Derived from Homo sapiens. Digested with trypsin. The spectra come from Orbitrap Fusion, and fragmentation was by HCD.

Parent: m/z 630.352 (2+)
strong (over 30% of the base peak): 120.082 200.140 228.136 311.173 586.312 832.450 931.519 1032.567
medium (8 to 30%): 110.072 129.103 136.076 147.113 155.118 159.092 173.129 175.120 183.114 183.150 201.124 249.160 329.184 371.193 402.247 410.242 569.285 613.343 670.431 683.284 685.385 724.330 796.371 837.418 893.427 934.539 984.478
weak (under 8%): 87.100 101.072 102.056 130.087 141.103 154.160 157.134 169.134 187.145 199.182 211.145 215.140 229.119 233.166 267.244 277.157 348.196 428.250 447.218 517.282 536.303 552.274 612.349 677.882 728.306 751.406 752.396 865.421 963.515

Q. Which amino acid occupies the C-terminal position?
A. Arginine (R)

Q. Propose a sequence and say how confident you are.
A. NITVFVPQWR
Certainty: firm, 99%

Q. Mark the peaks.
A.
101.072,imm. Q
120.082,imm. F
159.092,imm. W
173.129,int(TV-CO)
175.120,y1
183.114,int(TV-H2O)
187.145,int(IT-CO)
200.140,a2
201.124,int(TV)
215.140,int(IT)
228.136,b2
311.173,b3-H2O
329.184,b3
348.196,int(TVF)
410.242,b4-H2O
428.250,b4
569.285,y4-NH3
586.312,y4
685.385,y5
832.450,y6
931.519,y7
1032.567,y8